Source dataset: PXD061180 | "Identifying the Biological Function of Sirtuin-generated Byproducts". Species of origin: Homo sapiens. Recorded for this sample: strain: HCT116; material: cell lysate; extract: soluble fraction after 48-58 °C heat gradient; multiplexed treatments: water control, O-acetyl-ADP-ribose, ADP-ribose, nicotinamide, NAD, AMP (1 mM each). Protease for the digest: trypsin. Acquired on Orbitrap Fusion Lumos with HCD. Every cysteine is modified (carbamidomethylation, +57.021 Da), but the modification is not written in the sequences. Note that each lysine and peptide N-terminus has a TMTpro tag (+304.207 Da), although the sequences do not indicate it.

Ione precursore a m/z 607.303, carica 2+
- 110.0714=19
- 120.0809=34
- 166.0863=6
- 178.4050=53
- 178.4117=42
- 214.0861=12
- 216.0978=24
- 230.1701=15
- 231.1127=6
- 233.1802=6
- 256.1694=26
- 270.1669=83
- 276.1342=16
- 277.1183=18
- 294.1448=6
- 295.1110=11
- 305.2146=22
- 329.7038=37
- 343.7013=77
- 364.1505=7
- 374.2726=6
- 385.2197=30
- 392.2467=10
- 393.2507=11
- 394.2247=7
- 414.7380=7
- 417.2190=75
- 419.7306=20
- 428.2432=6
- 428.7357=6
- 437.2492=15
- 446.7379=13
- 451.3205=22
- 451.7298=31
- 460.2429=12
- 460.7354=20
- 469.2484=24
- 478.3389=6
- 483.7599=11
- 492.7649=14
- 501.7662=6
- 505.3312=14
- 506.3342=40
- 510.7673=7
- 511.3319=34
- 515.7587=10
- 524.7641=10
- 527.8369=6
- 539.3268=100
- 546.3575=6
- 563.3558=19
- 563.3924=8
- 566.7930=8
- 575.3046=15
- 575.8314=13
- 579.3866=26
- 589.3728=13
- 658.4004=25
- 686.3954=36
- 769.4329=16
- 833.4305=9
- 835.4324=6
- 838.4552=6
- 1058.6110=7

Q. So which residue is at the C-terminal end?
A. F = phenylalanine.

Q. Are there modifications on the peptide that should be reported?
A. Yes, it carries oxidation on M4.

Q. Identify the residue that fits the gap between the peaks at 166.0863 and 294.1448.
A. That is a gap of 128.0585, so it matches glutamine (Q) (residue mass 128.0586).

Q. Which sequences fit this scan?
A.
1. PHFM[Oxidation]SQF - 98%

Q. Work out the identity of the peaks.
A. b2 at 539.3268; b4++ at 417.2190; b3 at 686.3954; a2 at 511.3319; immonium F at 120.0809; b5-H2O++ at 451.7298; a3 at 658.4004; tag ion at 305.2146; b5++ at 460.7354; immonium H at 110.0714; y2-NH3 at 277.1183; b4-CH4SO at 769.4329; y2-H2O at 276.1342; parent-CH4SO++ at 575.3046; b6++ at 524.7641; b6-H2O++ at 515.7587; b4 at 833.4305; y3-NH3 at 364.1505; y1 at 166.0863; a1 at 374.2726; y2 at 294.1448

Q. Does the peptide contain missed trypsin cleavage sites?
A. None present.

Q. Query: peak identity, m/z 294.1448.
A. Peak m/z 294.1448 -> y2: the last 2 residues (QF), charge 1+.

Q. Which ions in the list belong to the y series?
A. y1 and y2.

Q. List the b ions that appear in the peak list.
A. b2, b3, b4, b5 and b6.